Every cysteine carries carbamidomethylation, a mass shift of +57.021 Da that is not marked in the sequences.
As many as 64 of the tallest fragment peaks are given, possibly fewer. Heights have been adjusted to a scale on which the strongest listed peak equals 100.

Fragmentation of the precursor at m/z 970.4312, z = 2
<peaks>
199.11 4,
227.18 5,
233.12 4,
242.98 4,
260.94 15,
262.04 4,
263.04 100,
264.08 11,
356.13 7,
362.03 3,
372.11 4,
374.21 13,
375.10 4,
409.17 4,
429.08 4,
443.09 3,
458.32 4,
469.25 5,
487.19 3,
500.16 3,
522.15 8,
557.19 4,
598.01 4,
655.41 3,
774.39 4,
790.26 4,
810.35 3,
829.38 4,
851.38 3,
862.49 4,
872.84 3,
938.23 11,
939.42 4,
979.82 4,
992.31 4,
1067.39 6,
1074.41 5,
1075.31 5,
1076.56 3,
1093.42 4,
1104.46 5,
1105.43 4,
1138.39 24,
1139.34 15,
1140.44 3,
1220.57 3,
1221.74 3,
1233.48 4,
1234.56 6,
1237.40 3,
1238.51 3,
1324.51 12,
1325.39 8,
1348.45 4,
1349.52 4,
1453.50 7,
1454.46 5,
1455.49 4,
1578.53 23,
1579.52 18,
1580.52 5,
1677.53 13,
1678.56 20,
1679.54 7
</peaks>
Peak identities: 263.04 = y2, 362.03 = y3, 1234.56 = y10, 862.49 = b8, 1104.46 = b10, 1233.48 = b11, 1348.45 = b12, 1578.53 = b14, 1677.53 = b15, 1105.43 = b10+i, 1349.52 = b12+i, 1579.52 = b14+i
Proposed peptides:
1. GLDAEGYRELEDDDVPF (99%)
Modifications: none
Chemical formula: C84H122N20O33
Precursor mass error: -0.2 ppm
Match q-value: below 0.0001
Protein match: Single-stranded DNA-binding protein (HMPREF0389_01237, D6GT00)
Protein's organism: Filifactor alocis
Observed mass: 1938.848 Da

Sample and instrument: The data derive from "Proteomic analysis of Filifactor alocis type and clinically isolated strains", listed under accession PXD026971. Sampled organism(s): Filifactor alocis. The study compares the whole proteomes of a Filifactor alocis reference strain and nine clinical oral isolates by label-free quantification, in triplicate cultures per strain. Strains carrying the RTX toxin gene ftxA are compared with strains lacking it. Digestion: trypsin. Instrument: Orbitrap Fusion (fragmentation by HCD). Fragment tolerance: 0.5 m/z.